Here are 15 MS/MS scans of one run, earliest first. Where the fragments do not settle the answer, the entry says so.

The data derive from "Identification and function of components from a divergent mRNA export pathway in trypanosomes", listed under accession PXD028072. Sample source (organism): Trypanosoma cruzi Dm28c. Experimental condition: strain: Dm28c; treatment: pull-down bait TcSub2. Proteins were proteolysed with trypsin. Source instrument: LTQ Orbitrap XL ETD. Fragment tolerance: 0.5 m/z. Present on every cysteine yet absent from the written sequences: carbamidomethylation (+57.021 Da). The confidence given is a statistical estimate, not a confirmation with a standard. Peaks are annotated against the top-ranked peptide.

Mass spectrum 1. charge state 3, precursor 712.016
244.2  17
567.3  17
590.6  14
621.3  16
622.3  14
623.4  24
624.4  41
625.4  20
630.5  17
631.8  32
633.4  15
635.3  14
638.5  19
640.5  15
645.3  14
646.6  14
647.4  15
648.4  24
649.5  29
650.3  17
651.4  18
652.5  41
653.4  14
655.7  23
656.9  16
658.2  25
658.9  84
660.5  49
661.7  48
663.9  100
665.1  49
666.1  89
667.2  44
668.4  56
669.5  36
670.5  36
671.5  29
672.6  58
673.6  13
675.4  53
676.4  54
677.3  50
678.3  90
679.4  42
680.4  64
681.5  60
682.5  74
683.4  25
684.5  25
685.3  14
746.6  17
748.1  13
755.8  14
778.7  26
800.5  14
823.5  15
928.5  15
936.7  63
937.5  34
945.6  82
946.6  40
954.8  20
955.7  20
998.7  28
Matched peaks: 244.2 is y2, 624.4 is y6, 823.5 is y8, 998.7 is y18(2+), 666.1 is y18(3+), 567.3 is b5, 655.7 is b11(2+), 755.8 is b13(2+), 945.6 is b17(2+), 625.4 is y6 13C
Best match: HSNNNEEKNNEKAPSPVPK via the M+1 peak, 65%; else another sequence or form, 35%
Precursor neutral mass: 2133.026 Da (M+1 peak)

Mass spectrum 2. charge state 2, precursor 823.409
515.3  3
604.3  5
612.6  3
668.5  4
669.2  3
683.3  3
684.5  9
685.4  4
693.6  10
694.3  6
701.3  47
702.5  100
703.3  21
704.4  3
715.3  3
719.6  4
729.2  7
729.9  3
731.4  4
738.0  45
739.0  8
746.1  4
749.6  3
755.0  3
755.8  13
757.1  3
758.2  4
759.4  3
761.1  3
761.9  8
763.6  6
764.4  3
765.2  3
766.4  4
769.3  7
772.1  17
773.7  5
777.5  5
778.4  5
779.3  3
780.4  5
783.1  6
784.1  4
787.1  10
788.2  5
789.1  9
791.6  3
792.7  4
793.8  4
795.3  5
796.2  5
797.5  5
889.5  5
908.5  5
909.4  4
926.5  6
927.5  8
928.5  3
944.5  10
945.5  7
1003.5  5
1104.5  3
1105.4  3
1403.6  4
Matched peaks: 604.3 is y6, 701.3 is y7, 889.5 is y9, 1003.5 is y10, 1104.5 is y11, 1403.6 is y14, 702.5 is y14(2+), 738.0 is y15(2+), 944.5 is b10, 683.3 is y7-H2O, 684.5 is y7-NH3, 693.6 is y14-H2O(2+), 926.5 is b10-H2O, 927.5 is b10-NH3, 685.4 is y7-NH3 13C, 928.5 is b10-NH3 13C, 945.5 is b10 13C
Best match: AVAPTTTNSTPPSSDAK via the M+1 peak, 99%
Mods: none | Precursor neutral mass: 1644.803 Da (M+1 peak) | Order not fixed by the main ion series: A1-V2, P4-T6, S9-T10, P12-K17

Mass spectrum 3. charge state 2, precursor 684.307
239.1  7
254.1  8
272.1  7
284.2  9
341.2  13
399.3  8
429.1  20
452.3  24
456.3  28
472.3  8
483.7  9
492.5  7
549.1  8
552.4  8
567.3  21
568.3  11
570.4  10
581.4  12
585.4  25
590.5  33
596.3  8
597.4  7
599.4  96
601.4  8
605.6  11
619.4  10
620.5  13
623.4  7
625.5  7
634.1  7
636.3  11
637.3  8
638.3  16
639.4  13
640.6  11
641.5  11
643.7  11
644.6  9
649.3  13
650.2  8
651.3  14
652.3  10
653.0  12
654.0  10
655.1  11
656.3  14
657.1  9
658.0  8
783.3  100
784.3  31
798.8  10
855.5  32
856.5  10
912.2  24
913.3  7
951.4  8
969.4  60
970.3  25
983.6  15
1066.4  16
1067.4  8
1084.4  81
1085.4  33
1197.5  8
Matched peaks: 452.3 is y3, 567.3 is y4, 783.3 is y6, 912.2 is y7, 969.4 is y8, 1084.4 is y9, 1197.5 is y10, 599.4 is y10(2+), 284.2 is b3, 399.3 is b4, 456.3 is b5, 585.4 is b6, 272.1 is y2-NH3, 636.3 is y5-H2O, 951.4 is y8-H2O, 1066.4 is y9-H2O, 590.5 is y10-H2O(2+), 784.3 is y6 13C, 913.3 is y7 13C, 970.3 is y8 13C, 1085.4 is y9 13C
Best match: GLIDGET[+27.9949]SDYNR, 85%; else another sequence or form, 15%
Mods: formylation on T7 | Precursor neutral mass: 1366.599 Da | Order not fixed by the main ion series: G1-L2, T7-S8, Y10-R12

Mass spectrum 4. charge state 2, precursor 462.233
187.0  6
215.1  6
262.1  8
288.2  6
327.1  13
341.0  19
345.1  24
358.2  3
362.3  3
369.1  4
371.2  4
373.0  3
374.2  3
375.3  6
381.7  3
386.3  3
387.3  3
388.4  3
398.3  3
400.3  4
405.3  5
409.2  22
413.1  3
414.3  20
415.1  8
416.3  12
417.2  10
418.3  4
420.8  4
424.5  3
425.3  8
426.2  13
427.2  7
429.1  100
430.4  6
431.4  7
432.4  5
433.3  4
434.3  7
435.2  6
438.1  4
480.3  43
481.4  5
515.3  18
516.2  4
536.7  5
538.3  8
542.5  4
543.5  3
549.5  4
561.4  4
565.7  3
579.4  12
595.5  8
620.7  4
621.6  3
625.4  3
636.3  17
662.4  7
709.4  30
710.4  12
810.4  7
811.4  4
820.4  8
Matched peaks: 262.1 is y2, 409.2 is y3, 480.3 is y4, 579.4 is y5, 636.3 is y6, 187.0 is b2, 288.2 is b3, 345.1 is b4, 515.3 is b6, 662.4 is b7, 561.4 is y5-H2O, 327.1 is b4-H2O, 426.2 is b5-H2O, 481.4 is y4 13C, 516.2 is b6 13C
Best match: [+27.9949]-SATGVAFSR, 70%; else S[+27.9949]ATGVAFSR, 15%
Organism: Trypanosoma cruzi | Precursor neutral mass: 922.451 Da

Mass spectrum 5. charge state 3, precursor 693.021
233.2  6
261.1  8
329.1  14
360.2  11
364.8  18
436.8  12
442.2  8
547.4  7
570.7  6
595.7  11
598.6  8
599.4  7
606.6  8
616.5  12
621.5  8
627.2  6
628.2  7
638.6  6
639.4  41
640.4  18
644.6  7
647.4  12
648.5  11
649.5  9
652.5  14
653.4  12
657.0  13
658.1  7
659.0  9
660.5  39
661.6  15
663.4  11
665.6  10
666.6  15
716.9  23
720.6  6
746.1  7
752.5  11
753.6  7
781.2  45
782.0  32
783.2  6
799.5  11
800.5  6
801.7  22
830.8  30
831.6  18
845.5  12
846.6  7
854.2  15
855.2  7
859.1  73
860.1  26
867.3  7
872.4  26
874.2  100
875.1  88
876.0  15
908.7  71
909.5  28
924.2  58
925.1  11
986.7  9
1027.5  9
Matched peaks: 547.4 is y5, 660.5 is y6, 872.4 is y8, 801.7 is y14(2+), 859.1 is y15(2+), 908.7 is y16(2+), 261.1 is b2, 360.2 is b3, 752.5 is b6, 233.2 is a2, 661.6 is y6 13C
Best match: M[+15.9949]LVDYNKPNLPDLGQQSK via the M+1 peak, 98%
Mods: oxidation on M1 | Organism: Trypanosoma cruzi | Precursor neutral mass: 2076.041 Da (M+1 peak) | Order not fixed by the main ion series: M1-L2, Y5-N6, K7-L10, P11-D12, G14-K18

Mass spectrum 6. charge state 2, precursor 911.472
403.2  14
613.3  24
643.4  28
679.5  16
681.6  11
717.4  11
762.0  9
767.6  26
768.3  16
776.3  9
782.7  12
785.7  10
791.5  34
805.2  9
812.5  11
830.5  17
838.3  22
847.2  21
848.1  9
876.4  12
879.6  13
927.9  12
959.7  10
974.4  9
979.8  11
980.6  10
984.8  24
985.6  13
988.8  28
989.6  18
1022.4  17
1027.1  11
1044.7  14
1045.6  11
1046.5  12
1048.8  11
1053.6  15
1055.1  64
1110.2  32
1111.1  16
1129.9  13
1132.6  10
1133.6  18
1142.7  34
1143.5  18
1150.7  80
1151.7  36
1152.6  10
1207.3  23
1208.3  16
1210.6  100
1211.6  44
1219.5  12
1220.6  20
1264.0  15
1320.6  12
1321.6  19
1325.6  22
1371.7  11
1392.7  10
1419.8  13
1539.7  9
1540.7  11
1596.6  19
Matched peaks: 403.2 is y3, 679.5 is y5, 1132.6 is y10, 1219.5 is y11, 1320.6 is y12, 847.2 is y16(2+), 776.3 is b8, 1142.7 is b12, 1143.5 is b12 13C
Best match: KPGFATSSGPIVFEPMR via the M+1 peak, 90%
Mods: none | Organism: Trypanosoma cruzi | Precursor neutral mass: 1820.929 Da (M+1 peak) | Order not fixed by the main ion series: P2-A5, G9-V12, F13-E14, P15-R17

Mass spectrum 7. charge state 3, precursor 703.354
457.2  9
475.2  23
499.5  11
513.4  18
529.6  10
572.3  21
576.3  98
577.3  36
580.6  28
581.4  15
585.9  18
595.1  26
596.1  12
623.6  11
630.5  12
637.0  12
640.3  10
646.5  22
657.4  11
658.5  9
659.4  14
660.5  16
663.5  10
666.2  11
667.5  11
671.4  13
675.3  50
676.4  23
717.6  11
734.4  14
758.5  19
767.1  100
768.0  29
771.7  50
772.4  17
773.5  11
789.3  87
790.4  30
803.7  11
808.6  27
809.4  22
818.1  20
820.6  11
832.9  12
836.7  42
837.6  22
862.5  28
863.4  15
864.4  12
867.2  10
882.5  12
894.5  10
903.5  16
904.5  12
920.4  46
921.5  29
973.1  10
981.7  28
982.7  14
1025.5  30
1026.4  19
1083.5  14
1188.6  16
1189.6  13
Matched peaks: 475.2 is y4, 576.3 is y5, 675.3 is y6, 789.3 is y7, 920.4 is y8, 1083.5 is y9, 734.4 is b7, 862.5 is b8, 1025.5 is b9, 513.4 is b9(2+), 1188.6 is b10, 595.1 is b10(2+), 660.5 is b11(2+), 717.6 is b12(2+), 767.1 is b13(2+), 981.7 is b17(2+), 808.6 is y14(2+) or b14-H2O(2+), 577.3 is y5 13C, 676.4 is y6 13C, 790.4 is y7 13C, 863.4 is b8 13C, 921.5 is y8 13C, 1026.4 is b9 13C, 1189.6 is b10 13C
Best match: LT[+27.9949]LHGLAQYYMNVTEAQK, 40%; else [+27.9949]-LTLHGLAQYYMNVTEAQK, 35%; else another sequence or form, 25%
Precursor neutral mass: 2107.040 Da

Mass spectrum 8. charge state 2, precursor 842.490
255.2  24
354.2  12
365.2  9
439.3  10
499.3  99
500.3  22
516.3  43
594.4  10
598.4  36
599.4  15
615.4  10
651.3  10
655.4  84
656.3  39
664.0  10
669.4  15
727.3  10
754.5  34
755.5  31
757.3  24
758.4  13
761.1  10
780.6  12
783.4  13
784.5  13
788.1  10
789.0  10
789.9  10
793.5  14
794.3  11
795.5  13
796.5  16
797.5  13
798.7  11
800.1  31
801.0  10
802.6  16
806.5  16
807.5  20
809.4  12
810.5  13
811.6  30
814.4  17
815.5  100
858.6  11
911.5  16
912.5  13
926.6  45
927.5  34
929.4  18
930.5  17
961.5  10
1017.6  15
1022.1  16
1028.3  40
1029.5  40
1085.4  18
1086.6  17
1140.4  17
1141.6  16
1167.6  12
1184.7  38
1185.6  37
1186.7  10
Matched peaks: 499.3 is y5, 598.4 is y6, 655.4 is y7, 754.5 is y8, 926.6 is y10, 757.3 is b7, 858.6 is b8, 929.4 is b9, 1028.3 is b10, 1085.4 is b11, 1184.7 is b12, 911.5 is b9-H2O, 1167.6 is b12-NH3, 500.3 is y5 13C, 599.4 is y6 13C, 656.3 is y7 13C, 758.4 is b7 13C, 927.5 is y10 13C
Best match: LVQMADVTAVGVPAALK via the M+1 peak, 75%; else another sequence or form, 25%
Precursor neutral mass: 1682.965 Da (M+1 peak)

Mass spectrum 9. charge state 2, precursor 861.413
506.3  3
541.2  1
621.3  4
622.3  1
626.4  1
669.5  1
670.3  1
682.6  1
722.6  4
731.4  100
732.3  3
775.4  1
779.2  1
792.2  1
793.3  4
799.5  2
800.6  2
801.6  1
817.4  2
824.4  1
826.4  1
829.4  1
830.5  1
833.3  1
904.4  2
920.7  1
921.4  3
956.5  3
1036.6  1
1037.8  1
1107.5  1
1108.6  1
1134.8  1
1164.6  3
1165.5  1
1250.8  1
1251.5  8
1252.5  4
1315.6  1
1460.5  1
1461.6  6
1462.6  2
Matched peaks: 506.3 is y4, 621.3 is y5, 793.3 is y7, 921.4 is y8, 1164.6 is y10, 1251.5 is y11, 1461.6 is y13, 731.4 is y13(2+), 904.4 is y8-NH3, 722.6 is y13-H2O(2+), 622.3 is y5 13C, 1165.5 is y10 13C, 1252.5 is y11 13C, 1462.6 is y13 13C
Best match: FIPISGWQGDN[+0.9840]MIDK, 95%
Mods: deamidation on N11 | Organism: Trypanosoma cruzi | Precursor neutral mass: 1720.811 Da | Order not fixed by the main ion series: F1-I2, P3-I4, G6-W7, G9-D10, M12-K15

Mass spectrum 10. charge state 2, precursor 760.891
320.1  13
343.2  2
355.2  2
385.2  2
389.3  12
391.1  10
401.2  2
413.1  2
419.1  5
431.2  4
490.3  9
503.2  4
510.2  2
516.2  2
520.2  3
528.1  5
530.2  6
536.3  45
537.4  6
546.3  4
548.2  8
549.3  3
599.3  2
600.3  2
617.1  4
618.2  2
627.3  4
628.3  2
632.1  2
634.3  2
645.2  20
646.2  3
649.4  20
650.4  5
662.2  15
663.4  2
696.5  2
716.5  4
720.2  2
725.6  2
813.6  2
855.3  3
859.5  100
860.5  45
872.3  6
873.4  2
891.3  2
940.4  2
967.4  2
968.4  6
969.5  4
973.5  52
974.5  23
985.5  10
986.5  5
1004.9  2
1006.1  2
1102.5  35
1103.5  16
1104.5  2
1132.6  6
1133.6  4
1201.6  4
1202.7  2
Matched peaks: 389.3 is y3, 536.3 is y4, 649.4 is y5, 859.5 is y7, 973.5 is y8, 1102.5 is y9, 1201.6 is y10, 320.1 is b3, 419.1 is b4, 548.2 is b5, 662.2 is b6, 872.3 is b8, 985.5 is b9, 1132.6 is b10, 401.2 is b4-H2O, 530.2 is b5-H2O, 645.2 is b6-NH3, 855.3 is b8-NH3, 967.4 is b9-H2O, 968.4 is b9-NH3, 391.1 is a4, 520.2 is a5, 634.3 is a6, 537.4 is y4 13C, 549.3 is b5 13C, 646.2 is b6-NH3 13C, 650.4 is y5 13C, 663.4 is b6 13C, 860.5 is y7 13C, 873.4 is b8 13C, 969.5 is b9-NH3 13C, 974.5 is y8 13C, 986.5 is b9 13C, 1103.5 is y9 13C, 1133.6 is b10 13C, 1202.7 is y10 13C
Best match: FGDVENPLLFS[+27.9949]VR, 85%; else another sequence or form, 15%
Mods: formylation on S11 | Organism: Trypanosoma cruzi | Precursor neutral mass: 1519.767 Da | Order not fixed by the main ion series: F1-D3, P7-L8, S11-R13

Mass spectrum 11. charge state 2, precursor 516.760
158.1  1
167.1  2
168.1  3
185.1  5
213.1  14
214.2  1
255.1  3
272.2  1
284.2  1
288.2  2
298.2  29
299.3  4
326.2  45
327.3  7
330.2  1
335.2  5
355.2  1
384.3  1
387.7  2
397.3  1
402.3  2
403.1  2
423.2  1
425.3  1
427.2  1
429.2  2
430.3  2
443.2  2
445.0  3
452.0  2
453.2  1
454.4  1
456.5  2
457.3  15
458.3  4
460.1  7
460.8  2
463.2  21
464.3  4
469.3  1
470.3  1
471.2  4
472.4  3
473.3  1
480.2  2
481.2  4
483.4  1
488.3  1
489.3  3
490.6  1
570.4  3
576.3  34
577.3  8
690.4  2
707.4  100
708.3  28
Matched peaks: 335.2 is y2, 463.2 is y3, 576.3 is y4, 707.4 is y5, 326.2 is b2, 457.3 is b3, 570.4 is b4, 690.4 is y5-NH3, 298.2 is a2, 458.3 is b3 13C, 464.3 is y3 13C, 577.3 is y4 13C, 708.3 is y5 13C
Best match: [+26.0157]-LWMLQCR, 70%; else another sequence or form, 30%
Precursor neutral mass: 1031.505 Da

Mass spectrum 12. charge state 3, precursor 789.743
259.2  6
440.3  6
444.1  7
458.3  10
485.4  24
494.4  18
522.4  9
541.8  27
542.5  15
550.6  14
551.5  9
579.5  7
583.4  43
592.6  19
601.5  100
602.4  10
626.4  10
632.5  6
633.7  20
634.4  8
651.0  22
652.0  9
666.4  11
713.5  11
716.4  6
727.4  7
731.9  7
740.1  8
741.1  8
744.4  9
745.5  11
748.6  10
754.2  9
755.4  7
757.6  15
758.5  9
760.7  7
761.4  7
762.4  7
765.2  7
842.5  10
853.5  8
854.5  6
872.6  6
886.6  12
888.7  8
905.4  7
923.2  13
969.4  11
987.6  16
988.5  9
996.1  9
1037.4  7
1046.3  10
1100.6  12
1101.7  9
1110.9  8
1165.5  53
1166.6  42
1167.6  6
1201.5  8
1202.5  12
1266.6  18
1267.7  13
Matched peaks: 522.4 is y4, 853.5 is y7, 1165.5 is y10, 583.4 is y10(2+), 1266.6 is y11, 633.7 is y11(2+), 626.4 is b6, 886.6 is b8, 987.6 is b9, 494.4 is b9(2+), 1100.6 is b10, 550.6 is b10(2+), 1201.5 is b11, 601.5 is b11(2+), 757.6 is b14(2+), 923.2 is b17(2+), 1046.3 is b19(2+), 1110.9 is b20(2+), 259.2 is y2-NH3, 731.9 is y13-H2O(2+), 969.4 is b9-H2O, 541.8 is b10-H2O(2+), 748.6 is b14-H2O(2+), 988.5 is b9 13C, 1101.7 is b10 13C, 1166.6 is y10 13C, 1267.7 is y11 13C
Best match: RPPGFAFLTITPSQAMEFVEK via the M+1 peak, 95%
Mods: none | Organism: Trypanosoma cruzi | Precursor neutral mass: 2366.207 Da (M+1 peak) | Order not fixed by the main ion series: R1-A6, F7-L8, P12-Q14, A15-E17, F18-V19

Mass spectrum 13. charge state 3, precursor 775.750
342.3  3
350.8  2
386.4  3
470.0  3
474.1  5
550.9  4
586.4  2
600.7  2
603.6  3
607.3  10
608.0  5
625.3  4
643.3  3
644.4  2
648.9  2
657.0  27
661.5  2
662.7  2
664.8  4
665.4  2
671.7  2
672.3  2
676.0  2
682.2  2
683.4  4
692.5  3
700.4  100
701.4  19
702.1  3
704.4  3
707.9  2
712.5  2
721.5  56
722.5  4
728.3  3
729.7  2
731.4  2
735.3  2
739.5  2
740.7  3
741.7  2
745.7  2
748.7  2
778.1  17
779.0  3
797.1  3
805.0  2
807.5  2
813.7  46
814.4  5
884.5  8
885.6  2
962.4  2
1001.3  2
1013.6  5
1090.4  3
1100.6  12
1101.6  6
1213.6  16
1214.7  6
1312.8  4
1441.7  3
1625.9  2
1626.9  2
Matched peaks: 474.1 is y4, 700.4 is y6, 350.8 is y6(2+), 884.5 is y8, 1013.6 is y9, 644.4 is b5, 1100.6 is b9, 550.9 is b9(2+), 1213.6 is b10, 607.3 is b10(2+), 1312.8 is b11, 657.0 is b11(2+), 1441.7 is b12, 721.5 is b12(2+), 778.1 is b13(2+), 1625.9 is b14, 813.7 is b14(2+), 701.4 is y6 13C, 885.6 is y8 13C, 1101.6 is b9 13C, 1214.7 is b10 13C, 1626.9 is b14 13C
Best match: [+26.0157]-IFDLENKDVIVELAPEAQQK, 80%; else another sequence or form, 20%
Precursor neutral mass: 2324.228 Da

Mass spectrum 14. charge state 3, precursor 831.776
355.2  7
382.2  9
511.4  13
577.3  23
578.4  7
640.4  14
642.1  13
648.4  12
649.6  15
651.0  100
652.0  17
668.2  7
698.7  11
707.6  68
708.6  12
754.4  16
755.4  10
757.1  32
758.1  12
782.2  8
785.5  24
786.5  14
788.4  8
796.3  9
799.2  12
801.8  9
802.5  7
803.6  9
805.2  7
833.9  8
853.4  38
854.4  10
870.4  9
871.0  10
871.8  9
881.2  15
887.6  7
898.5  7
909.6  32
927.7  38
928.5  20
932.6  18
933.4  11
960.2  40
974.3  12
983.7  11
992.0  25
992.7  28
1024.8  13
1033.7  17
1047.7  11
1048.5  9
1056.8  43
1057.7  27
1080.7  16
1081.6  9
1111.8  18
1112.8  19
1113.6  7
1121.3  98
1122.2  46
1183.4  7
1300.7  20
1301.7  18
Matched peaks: 577.3 is y5, 648.4 is y6, 785.5 is y7, 932.6 is y8, 1300.7 is y12, 651.0 is y12(2+), 707.6 is y13(2+), 757.1 is y14(2+), 870.4 is y16(2+), 927.7 is y17(2+), 992.0 is y18(2+), 1056.8 is y19(2+), 1121.3 is y20(2+), 382.2 is b3, 511.4 is b4, 640.4 is b5, 754.4 is b6, 853.4 is b7, 1080.7 is b9, 578.4 is y5 13C, 755.4 is b6 13C, 786.5 is y7 13C, 854.4 is b7 13C, 933.4 is y8 13C, 1081.6 is b9 13C, 1301.7 is y12 13C
Best match: [+26.0157]-LLEEENVQVLPGTIFHAPGFTR, 90%
Mods: an acetaldehyde adduct on the N-terminus | Precursor neutral mass: 2492.306 Da | Order not fixed by the main ion series: L1-L2, P11-I14, P18-R22

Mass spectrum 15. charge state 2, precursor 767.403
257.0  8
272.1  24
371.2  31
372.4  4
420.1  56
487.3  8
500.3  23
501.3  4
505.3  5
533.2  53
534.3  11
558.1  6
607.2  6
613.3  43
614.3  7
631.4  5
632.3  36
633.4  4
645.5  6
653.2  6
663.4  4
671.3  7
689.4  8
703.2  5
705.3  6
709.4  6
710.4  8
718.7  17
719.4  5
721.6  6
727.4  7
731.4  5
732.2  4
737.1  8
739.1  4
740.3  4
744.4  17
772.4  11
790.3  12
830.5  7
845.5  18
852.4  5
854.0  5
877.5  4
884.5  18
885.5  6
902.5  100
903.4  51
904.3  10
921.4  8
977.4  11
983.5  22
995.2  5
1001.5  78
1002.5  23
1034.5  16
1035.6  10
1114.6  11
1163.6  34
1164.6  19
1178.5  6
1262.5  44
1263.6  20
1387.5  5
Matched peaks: 272.1 is y2, 371.2 is y3, 500.3 is y4, 613.3 is y5, 744.4 is y6, 845.5 is y7, 902.5 is y8, 1001.5 is y9, 1114.6 is y10, 257.0 is b2, 420.1 is b3, 533.2 is b4, 632.3 is b5, 689.4 is b6, 790.3 is b7, 921.4 is b8, 1034.5 is b9, 1163.6 is b10, 1262.5 is b11, 727.4 is y6-NH3, 884.5 is y8-H2O, 983.5 is y9-H2O, 671.3 is b6-H2O, 772.4 is b7-H2O, 505.3 is a4, 372.4 is y3 13C, 534.3 is b4 13C, 633.4 is b5 13C, 903.4 is y8 13C, 1002.5 is y9 13C, 1035.6 is b9 13C, 1164.6 is b10 13C, 1263.6 is b11 13C
Best match: [+42.0106]-VDYIVGTMIEVPR, 90%
Mods: acetylation on the N-terminus | Organism: Trypanosoma cruzi | Precursor neutral mass: 1532.791 Da | Order not fixed by the main ion series: V1-D2, P12-R13